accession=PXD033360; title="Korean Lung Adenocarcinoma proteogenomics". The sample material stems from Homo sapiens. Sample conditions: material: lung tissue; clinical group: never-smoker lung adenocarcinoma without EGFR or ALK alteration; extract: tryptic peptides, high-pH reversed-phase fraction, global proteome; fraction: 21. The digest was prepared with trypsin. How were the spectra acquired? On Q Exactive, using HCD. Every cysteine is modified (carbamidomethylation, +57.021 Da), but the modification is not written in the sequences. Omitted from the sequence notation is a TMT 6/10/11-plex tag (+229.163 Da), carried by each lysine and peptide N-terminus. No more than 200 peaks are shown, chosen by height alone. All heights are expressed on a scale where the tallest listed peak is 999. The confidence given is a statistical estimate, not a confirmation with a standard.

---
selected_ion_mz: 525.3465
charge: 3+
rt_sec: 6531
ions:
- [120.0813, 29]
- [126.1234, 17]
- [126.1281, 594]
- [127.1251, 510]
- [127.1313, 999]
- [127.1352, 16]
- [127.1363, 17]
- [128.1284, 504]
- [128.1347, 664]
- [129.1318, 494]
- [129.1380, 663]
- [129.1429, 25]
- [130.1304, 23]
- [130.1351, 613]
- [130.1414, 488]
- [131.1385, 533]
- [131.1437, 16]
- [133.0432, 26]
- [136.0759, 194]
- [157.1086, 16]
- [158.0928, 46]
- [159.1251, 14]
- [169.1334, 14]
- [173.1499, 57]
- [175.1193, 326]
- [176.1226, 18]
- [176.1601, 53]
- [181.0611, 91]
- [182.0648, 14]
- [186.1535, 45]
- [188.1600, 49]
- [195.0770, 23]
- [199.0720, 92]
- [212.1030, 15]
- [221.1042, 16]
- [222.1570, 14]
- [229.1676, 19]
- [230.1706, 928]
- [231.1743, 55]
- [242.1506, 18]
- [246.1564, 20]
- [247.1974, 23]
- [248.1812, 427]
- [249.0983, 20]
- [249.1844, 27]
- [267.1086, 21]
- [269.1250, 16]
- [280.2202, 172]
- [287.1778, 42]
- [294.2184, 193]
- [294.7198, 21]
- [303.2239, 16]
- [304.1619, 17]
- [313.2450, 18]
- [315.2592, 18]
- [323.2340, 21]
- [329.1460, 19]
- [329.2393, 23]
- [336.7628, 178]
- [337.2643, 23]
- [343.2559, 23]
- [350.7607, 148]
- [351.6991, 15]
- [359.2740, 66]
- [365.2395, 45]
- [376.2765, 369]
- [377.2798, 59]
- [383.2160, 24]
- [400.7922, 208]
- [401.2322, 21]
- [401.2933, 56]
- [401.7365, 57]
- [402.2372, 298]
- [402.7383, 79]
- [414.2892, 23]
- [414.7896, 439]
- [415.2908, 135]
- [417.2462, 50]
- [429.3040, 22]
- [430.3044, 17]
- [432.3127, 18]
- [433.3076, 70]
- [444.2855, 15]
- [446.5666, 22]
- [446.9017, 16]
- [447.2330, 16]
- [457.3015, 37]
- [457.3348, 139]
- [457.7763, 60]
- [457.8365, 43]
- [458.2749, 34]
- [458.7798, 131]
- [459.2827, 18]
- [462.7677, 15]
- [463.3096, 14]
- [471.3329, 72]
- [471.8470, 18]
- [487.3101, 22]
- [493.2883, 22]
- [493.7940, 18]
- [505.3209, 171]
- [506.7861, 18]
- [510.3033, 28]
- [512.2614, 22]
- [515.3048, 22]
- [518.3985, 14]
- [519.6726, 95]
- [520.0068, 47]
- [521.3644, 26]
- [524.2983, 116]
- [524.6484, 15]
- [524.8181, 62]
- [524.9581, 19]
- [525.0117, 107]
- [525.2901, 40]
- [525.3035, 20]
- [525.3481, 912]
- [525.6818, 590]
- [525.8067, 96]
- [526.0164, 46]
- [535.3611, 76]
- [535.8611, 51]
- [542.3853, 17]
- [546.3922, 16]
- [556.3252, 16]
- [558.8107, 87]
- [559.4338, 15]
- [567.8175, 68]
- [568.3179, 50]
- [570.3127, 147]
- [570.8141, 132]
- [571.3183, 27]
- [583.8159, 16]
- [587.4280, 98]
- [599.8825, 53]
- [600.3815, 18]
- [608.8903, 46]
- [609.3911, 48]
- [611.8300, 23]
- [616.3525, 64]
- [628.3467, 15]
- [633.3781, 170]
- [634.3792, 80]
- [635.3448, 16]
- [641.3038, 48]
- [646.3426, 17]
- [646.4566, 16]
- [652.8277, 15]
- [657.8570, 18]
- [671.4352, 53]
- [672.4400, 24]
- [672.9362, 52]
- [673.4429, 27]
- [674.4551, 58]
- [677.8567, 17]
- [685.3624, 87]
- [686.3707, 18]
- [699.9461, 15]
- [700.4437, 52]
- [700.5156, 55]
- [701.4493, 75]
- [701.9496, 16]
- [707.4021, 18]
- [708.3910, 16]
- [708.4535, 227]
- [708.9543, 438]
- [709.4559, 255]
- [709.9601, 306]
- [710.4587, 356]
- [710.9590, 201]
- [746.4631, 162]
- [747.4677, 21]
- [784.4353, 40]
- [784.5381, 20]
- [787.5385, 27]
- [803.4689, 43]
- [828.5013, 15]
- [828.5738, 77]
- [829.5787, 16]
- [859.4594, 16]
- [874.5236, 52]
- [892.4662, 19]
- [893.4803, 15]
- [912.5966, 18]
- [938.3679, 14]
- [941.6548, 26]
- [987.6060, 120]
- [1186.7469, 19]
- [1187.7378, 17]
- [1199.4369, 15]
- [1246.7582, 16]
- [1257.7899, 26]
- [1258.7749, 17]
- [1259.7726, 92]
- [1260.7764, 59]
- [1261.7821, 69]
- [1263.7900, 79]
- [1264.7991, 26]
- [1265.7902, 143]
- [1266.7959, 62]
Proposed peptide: KLQIQEK
Probability correct: 50%
Alternative assignments: KLQLQEK - 50%
Observed mass: 1573.018 Da
Peak assignments for the first candidate: 127.13 [reporter], 230.17 [tag ion], 525.35 [p^3], 128.13 [reporter], 129.14 [reporter], 130.14 [reporter], 126.13 [reporter], 525.68 [p^3+i], 131.14 [reporter], 127.13 [reporter], 128.13 [reporter], 129.13 [reporter], 130.14 [reporter], 414.79 [b3^2], 376.28 [y1], 294.22 [b1^2], 505.32 [y2], 633.38 [y3], 746.46 [y4], 350.76 [b2^2], 415.29 [b3^2+i], 987.61 [y6], 587.43 [b1], 519.67 [p-NH3^3], 634.38 [y3+i], 828.57 [b3], 535.36 [b5^2], 471.33 [b4^2], 616.35 [y3-NH3], 377.28 [y1+i], 700.52 [b2], 231.17 [tag ion+i], 599.88 [b6^2], 874.52 [y5], 535.86 [b5^2+i], 520.01 [p-NH3^3+i], 526.02 [p^3+2i], 941.65 [b4], 129.14 [reporter], 130.13 [reporter], 487.31 [y2-H2O], 294.72 [b1^2+i], 747.47 [y4+i], 600.38 [b6^2+i], 126.12 [reporter], 127.14 [reporter], 829.58 [b3+i], 131.14 [reporter], 127.14 [reporter], 559.43 [a1]